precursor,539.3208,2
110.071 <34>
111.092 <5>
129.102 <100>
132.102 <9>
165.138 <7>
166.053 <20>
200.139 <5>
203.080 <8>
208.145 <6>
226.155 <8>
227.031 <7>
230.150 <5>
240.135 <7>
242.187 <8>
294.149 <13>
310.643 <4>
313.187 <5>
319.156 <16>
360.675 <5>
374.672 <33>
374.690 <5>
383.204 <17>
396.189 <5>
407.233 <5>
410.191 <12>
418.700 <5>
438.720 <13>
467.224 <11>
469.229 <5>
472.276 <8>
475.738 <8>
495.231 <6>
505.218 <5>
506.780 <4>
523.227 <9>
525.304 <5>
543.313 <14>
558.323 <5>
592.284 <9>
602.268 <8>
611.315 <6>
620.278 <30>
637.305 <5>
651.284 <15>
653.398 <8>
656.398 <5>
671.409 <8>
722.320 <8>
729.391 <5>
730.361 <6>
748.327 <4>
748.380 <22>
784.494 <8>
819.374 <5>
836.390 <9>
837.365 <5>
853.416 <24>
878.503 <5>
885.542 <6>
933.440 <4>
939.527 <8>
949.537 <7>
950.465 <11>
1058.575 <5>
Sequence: KATEKILKM(ox) (good, 90%)
Molecular formula: C47H88N12O14S
Theoretical neutral mass: 1076.6264 Da
Error: +0.6 ppm
Intensity explained: 14%
Bonds covered: 6 of 8
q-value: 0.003
From protein: GTPase IMAP family member 4 (GIMAP4, Q9NUV9)
Assignments: 166.053 y1; 200.139 b2; 230.150 y2-CH4SO; 294.149 y2; 407.233 y3; 558.323 b5; 653.398 b6-H2O; 671.409 b6; 784.494 b7; 878.503 y7; 885.542 y8-CH4SO; 949.537 y8

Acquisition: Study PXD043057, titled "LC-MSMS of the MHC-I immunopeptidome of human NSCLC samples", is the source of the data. This one is from Homo sapiens. Recorded for this sample: material: lung tumor tissue; clinical group: non-small cell lung carcinoma; extract: MHC class I immunoprecipitation (W6/32), eluted peptides. The peptides were analyzed without enzymatic digestion. The peptides were measured on orbitrap.